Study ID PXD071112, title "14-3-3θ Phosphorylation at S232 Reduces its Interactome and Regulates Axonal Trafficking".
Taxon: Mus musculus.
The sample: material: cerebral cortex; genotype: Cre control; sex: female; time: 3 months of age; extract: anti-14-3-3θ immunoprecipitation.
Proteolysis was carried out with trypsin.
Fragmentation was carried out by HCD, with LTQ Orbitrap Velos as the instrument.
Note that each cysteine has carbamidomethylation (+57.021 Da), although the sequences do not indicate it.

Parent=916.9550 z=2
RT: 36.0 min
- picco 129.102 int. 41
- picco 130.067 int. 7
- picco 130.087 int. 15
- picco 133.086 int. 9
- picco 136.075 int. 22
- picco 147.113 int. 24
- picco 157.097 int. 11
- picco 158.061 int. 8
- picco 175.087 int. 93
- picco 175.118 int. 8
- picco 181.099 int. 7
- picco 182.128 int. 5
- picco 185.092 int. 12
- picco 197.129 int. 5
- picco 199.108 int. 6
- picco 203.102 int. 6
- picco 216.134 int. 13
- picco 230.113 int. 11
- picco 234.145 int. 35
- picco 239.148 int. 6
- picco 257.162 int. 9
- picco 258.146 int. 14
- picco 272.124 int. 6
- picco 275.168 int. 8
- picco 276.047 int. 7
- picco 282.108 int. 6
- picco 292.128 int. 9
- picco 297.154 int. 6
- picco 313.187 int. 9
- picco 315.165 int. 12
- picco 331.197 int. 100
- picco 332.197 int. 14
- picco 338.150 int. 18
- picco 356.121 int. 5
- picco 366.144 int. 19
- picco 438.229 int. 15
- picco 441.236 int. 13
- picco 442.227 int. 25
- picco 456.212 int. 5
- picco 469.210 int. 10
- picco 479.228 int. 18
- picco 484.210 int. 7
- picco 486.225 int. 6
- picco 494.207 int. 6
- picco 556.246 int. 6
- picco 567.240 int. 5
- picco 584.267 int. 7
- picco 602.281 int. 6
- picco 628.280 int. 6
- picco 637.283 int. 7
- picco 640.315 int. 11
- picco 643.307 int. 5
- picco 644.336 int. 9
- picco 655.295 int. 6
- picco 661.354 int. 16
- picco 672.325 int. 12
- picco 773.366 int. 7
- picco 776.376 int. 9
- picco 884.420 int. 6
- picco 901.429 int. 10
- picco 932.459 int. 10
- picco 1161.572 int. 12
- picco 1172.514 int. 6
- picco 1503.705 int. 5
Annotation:
  331.197 y3
  129.102 y1-H2O
  234.145 y2
  442.227 y4-NH3
  147.113 y1
  661.354 y6
  130.087 y1-NH3
  216.134 y2-H2O
  185.092 int PS
  315.165 b3
  672.325 b7
  1161.572 y11
  157.097 int GV
  230.113 int TQ
  901.429 b9
  469.210 b5-NH3
  932.459 y9
  776.376 y7
  313.187 y3-H2O
  644.336 y6-NH3
  773.366 b8
  486.225 b5
  203.102 int TT
  884.420 b9-NH3
  556.246 b6-NH3
  272.124 int GVD
  655.295 b7-NH3
  297.154 b3-H2O
  182.128 b2-H2O
Best hit: KADGNSVTQGVDTTQPSK
Certainty: 99%
Other possibilities: none
Molecular formula: C74H125N23O31
Precursor error: +2.3 ppm
Bond coverage: 10 of 17
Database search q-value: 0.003
Precursor neutral mass: 1831.895 Da
Peptide ends: one end was not made by the enzyme